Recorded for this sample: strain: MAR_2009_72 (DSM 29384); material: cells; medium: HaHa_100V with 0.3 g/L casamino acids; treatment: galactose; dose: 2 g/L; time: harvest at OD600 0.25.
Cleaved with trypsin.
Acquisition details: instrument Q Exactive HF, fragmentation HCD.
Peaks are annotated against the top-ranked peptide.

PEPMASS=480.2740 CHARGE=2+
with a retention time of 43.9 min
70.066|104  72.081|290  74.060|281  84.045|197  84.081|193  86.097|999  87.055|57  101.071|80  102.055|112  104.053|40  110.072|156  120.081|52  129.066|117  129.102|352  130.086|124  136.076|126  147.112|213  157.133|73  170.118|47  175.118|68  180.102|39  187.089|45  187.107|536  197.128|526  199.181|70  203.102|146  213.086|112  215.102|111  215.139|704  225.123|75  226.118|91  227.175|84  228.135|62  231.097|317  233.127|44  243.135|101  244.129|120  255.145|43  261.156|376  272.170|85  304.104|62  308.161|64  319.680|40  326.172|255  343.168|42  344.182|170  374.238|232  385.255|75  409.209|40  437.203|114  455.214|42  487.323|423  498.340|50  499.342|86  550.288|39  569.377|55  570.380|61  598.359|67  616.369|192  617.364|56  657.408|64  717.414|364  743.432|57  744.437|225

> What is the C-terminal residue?
That is lysine (K).

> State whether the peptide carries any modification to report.
No, there is none to report.

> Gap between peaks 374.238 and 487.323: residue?
Peak-to-peak difference 113.085; matches leucine or isoleucine (L/I), residue mass 113.084.

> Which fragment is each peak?
74.060: imm T
84.045: imm E-H2O
84.081: imm K-NH3
86.097: imm L/I
87.055: imm N
102.055: a1+
129.102: y1-H2O+
130.086: y1-NH3+
147.112: y1+
199.181: internal LL-CO
203.102: internal TE-CO
213.086: internal TE-H2O
215.139: a2+
225.123: b2-H2O+
227.175: internal LL
228.135: internal LN
231.097: internal TE
243.135: b2+
244.129: y2-NH3+
261.156: y2+
326.172: b3-H2O+
344.182: b3+
374.238: y3+
455.214: b4-H2O+
487.323: y4+
598.359: y5-H2O+
616.369: y5+
717.414: y6+

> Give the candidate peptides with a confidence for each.
EITELLNK, secure, 98%

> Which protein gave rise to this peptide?
SIMPL domain-containing protein (SAMN05192545_0577, A0ABY0U3C5, Maribacter dokdonensis), residues 140 to 147; it is shared, with other genes numbering 3.

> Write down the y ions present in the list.
y1, y2, y3, y4, y5 and y6.

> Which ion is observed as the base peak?
m/z 86.097 is assigned as imm L/I, that is, the immonium ion of leucine or isoleucine.